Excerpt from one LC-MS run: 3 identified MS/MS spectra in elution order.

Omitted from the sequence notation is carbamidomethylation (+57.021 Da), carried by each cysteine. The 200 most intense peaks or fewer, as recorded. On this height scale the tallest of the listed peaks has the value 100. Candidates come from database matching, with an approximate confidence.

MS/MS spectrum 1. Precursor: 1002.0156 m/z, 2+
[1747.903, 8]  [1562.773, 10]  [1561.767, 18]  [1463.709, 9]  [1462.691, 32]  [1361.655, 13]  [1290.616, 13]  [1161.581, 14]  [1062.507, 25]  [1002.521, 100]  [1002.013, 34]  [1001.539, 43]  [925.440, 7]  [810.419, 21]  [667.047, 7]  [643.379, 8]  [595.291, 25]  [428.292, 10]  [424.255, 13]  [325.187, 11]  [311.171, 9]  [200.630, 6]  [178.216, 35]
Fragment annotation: 595.291 y5, 810.419 y7, 925.440 y8, 1062.507 y9, 1161.581 y10, 1290.616 y11, 1361.655 y12, 1462.691 y13, 1561.767 y14, 325.187 b4-H2O, 424.255 b5-H2O, 1002.013 p 2+, 1562.773 y14 isotope
Leading candidate: AAISVVTAEVHDSKPHEGR - 99%
Theoretical neutral mass: 2002.0232 Da
Precursor mass error: -3.3 ppm
Explained intensity: 50%
Backbone bonds with an ion: 9 of 18
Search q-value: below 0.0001
Stretches of unproven order: A1-V5, S13-K14, P15-R19

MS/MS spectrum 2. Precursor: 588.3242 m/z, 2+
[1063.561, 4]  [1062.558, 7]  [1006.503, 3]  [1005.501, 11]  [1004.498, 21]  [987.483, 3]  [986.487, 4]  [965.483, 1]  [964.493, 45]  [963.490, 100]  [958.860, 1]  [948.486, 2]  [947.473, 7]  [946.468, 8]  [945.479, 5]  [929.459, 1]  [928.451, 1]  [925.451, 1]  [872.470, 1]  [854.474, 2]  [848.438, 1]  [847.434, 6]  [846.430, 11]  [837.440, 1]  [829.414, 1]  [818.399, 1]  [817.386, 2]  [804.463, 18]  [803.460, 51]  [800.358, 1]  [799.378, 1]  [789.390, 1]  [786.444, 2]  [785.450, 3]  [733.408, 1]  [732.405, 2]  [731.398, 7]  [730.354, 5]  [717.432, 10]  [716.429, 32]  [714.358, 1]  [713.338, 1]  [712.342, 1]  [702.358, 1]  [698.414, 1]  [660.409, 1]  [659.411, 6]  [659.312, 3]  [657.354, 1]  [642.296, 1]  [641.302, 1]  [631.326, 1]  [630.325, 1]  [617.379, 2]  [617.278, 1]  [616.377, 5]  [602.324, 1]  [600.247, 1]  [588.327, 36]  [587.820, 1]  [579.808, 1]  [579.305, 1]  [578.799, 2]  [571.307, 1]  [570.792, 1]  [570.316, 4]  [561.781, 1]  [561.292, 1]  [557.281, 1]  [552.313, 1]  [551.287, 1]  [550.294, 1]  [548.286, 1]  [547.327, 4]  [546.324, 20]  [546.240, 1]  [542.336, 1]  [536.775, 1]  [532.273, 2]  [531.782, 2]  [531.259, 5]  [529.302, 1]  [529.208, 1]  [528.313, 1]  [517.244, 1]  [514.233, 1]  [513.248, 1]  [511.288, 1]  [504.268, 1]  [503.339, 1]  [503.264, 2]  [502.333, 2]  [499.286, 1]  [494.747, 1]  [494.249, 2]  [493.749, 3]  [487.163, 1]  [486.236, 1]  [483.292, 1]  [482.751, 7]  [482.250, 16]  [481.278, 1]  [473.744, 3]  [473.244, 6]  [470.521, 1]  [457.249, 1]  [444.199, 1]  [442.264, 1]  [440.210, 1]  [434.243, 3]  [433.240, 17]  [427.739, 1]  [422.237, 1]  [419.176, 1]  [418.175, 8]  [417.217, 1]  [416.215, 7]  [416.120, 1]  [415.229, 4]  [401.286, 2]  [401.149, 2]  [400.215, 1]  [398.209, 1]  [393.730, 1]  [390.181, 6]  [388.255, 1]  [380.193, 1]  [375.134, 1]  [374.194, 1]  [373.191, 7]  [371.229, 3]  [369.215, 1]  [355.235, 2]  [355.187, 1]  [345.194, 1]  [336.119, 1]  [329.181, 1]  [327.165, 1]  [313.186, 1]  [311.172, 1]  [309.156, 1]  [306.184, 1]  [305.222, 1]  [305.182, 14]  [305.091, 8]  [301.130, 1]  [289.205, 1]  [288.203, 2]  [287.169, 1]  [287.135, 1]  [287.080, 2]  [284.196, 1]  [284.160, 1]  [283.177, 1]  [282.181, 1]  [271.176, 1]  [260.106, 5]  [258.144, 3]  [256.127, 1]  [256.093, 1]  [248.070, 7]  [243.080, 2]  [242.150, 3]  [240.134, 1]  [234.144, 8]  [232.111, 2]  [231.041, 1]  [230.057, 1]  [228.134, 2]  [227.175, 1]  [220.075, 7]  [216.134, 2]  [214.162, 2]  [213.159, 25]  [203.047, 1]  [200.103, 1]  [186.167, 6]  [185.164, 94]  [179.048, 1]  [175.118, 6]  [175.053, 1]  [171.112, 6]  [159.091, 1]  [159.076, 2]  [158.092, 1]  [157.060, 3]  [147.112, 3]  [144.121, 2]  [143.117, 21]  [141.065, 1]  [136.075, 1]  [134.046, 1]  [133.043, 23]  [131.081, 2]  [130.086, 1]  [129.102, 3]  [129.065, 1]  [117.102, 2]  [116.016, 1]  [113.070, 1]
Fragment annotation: 147.112 y1, 234.144 y2, 305.182 y3, 433.240 y4, 546.324 y5, 659.411 y6, 716.429 y7, 803.460 y8, 963.490 y9, 482.250 y9 2+, 1062.558 y10, 531.782 y10 2+, 213.159 b2, 373.191 b3, 517.244 b5, 630.325 b6, 129.102 y1-H2O, 130.086 y1-NH3, 216.134 y2-H2O, 287.169 y3-H2O, 415.229 y4-H2O, 416.215 y4-NH3, 528.313 y5-H2O, 529.302 y5-NH3, 698.414 y7-H2O, 785.450 y8-H2O, 945.479 y9-H2O, 946.468 y9-NH3, 473.244 y9-H2O 2+, 185.164 a2, 345.194 a3, 588.327 p 2+, 131.081 int. AS-CO, 141.065 int. AS-H2O, 159.076 int. AS, 200.103 int. QA, 220.075 int. CS-CO, 227.175 int. LL, 230.057 int. CS-H2O, 232.111 int. VC-CO, 240.134 int. SGL-H2O, 242.150 int. LQ, 248.070 int. CS, 258.144 int. SGL, 260.106 int. VC, 284.196 int. GLL, 287.080 int. CSG-H2O, 287.135 int. QAS, 305.091 int. CSG, 313.186 int. LQA, 355.235 int. LLQ, 371.229 int. SGLL, 418.175 int. CSGL, 133.043 C(cam) immonium, 134.046 C(cam) immonium isotope, 186.167 a2 isotope, 214.162 b2 isotope, 306.184 y3 isotope, 374.194 b3 isotope, 417.217 y4-NH3 isotope, 419.176 int. CSGL isotope, 434.243 y4 isotope, 473.744 y9-H2O 2+ isotope, 482.751 y9 2+ isotope, 547.327 y5 isotope, 660.409 y6 isotope, 717.432 y7 isotope, 804.463 y8 isotope, 964.493 y9 isotope, 1063.561 y10 isotope
Leading candidate: LVCSGLLQASK - 99%
Theoretical neutral mass: 1174.6380 Da
Precursor mass error: -3.5 ppm
Explained intensity: 73%
Backbone bonds with an ion: 10 of 10
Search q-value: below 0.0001
Stretches of unproven order: none
Further peaks fit a co-eluting peptide: GLGTDDNTLIR/2 at m/z 587.80, with 171.112 b2, 175.118 y1, 228.134 b3, 288.203 y2, 329.181 b4, 401.286 y3, 502.333 y4, 616.377 y5, 846.430 y7, 947.473 y8, 1004.498 y9

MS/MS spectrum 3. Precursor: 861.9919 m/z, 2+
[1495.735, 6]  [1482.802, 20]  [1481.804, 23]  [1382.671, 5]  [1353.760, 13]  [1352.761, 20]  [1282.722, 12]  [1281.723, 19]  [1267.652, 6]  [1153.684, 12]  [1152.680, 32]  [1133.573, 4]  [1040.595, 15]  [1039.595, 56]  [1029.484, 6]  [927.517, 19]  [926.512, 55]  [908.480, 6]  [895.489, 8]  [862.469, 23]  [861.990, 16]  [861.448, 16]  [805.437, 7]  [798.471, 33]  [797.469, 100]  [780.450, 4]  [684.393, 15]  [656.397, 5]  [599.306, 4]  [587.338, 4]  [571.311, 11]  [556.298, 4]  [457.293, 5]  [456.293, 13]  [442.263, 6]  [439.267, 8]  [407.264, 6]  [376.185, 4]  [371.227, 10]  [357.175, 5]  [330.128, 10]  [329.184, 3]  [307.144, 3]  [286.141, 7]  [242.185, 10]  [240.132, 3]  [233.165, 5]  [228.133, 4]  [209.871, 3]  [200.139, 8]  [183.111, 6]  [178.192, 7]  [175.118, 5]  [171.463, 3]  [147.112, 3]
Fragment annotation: 175.118 y1, 456.293 y4, 587.338 y5, 1039.595 y9, 1152.680 y10, 1281.723 y11, 1352.761 y12, 1481.804 y13, 805.437 y14 2+, 242.185 b2, 371.227 b3, 442.263 b4, 571.311 b5, 684.393 b6, 797.469 b7, 926.512 b8, 439.267 y4-NH3, 780.450 b7-NH3, 656.397 a6, 861.990 p 2+, 329.184 int. KEA, 330.128 int. EAE, 457.293 y4 isotope, 798.471 b7 isotope, 927.517 b8 isotope, 1040.595 y9 isotope, 1153.684 y10 isotope, 1282.722 y11 isotope, 1353.760 y12 isotope, 1482.802 y13 isotope
Leading candidate: LKEAELLEPLMPAIR - 99%
Theoretical neutral mass: 1721.9750 Da
Precursor mass error: -3.3 ppm
Explained intensity: 78%
Backbone bonds with an ion: 11 of 14
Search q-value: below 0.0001
Stretches of unproven order: P9-L10, P12-I14

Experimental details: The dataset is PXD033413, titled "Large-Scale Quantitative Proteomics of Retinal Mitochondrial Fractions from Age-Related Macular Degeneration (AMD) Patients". Taxon: Homo sapiens. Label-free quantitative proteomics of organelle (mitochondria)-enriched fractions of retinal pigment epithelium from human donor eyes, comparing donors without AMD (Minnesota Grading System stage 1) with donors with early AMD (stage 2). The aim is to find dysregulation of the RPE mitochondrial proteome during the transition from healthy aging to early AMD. RPE pellets freeze/thawed, differential centrifugation to organelle-enriched fraction; surfactant cocktail extraction, precipitation, on-pellet tryptic digestion; nano-LC (65 cm C18, 180 min) Orbitrap Fusion Lumos DDA, HCD, 240k MS1 (IonStar label-free). Recorded for this sample: material: retinal pigment epithelium, organelle-enriched fraction; clinical group: early AMD (Minnesota Grading System stage 2). The enzyme used for digestion was trypsin. The instrument was Orbitrap Fusion Lumos.